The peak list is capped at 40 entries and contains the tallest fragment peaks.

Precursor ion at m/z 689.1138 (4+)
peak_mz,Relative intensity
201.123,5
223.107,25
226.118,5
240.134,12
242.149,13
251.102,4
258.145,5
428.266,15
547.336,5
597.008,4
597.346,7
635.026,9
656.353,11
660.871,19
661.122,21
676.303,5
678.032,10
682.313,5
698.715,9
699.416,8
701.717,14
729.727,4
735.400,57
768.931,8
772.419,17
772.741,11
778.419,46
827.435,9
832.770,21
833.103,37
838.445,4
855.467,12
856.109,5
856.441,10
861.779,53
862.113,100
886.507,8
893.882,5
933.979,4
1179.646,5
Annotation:
- y6, 699.42
- y7++ +R, 428.27
- y16+++, 597.01
- y17+++ +N, 635.03
- y18+++ +E, 678.03
- y19+++ +A, 701.72
- y20+++ +T, 735.40
- y21+++ +E, 778.42
- y22+++ +Y, 832.77
- y23+++ +S, 861.78
- b3 +GLS, 258.15
- y16-NH3++, 886.51
- b3-H2O, 240.13
- internal-LS, 201.12
- internal-SY-CO, 223.11
- internal-QL, 242.15
- internal-SY, 251.10
- y16+++ iso1, 597.35
- y22+++ iso1, 833.10
- y23+++ iso1, 862.11
Putative peptide: GLSYETAENPRPVGQLADRPEVKAR, fairly high
Modified residues: none
Chemical formula: C118H193N37O39
Theoretical neutral mass: 2752.4256 Da
Precursor mass error: +0.2 ppm
Neutral mass: 2752.426 Da

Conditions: Origin (species): Homo sapiens. Recorded for this sample: clinical group: rheumatoid arthritis; material: CD14+ monocytes; method: LC-MS/MS Q Exactive. Enzyme: trypsin. The peptide ions were fragmented by HCD.